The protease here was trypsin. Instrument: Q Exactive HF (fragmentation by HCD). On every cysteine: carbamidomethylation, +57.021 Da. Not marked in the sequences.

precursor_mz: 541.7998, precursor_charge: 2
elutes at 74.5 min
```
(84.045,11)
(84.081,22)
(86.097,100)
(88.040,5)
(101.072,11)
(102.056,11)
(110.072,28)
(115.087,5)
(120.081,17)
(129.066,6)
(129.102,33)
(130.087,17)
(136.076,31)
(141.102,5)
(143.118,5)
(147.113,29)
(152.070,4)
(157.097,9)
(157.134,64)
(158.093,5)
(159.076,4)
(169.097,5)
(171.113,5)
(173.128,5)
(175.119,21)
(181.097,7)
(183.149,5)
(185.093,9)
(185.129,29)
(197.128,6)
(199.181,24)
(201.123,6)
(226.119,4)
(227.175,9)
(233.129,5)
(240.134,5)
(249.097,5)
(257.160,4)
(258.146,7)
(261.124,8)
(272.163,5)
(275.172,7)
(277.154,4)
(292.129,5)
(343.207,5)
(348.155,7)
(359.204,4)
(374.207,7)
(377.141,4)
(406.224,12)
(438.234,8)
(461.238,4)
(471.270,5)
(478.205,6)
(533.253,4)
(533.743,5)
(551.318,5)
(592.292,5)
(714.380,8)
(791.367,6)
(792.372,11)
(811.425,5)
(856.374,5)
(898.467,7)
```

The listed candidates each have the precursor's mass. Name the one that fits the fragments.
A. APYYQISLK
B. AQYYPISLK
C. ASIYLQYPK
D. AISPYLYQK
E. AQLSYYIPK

Answer: D
Ion matches (b and y): 2 for A, 1 for B, 5 for C, 9 for D and 1 for E.

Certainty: 0.99
Marked peaks: 84.045 is Imm-Q-17; 84.081 is Imm-K-17; 86.097 is Imm-L/I; 101.072 is Imm-Q; 129.102 is y1-18; 130.087 is y1-17; 136.076 is Imm-Y; 147.113 is y1; 157.097 is SP-28 internal; 157.134 is a2; 173.128 is IS-28 internal; 185.093 is SP internal; 185.129 is b2; 201.123 is IS internal; 233.129 is PY-28 internal; 257.160 is y2-18; 258.146 is y2-17; 261.124 is PY internal; 272.163 is b3; 275.172 is y2; 277.154 is YL internal; 292.129 is YQ internal; 348.155 is SPY internal; 374.207 is PYL internal; 406.224 is y6^2; 438.234 is y3; 461.238 is ISPY internal; 551.318 is y4; 714.380 is y5; 898.467 is y7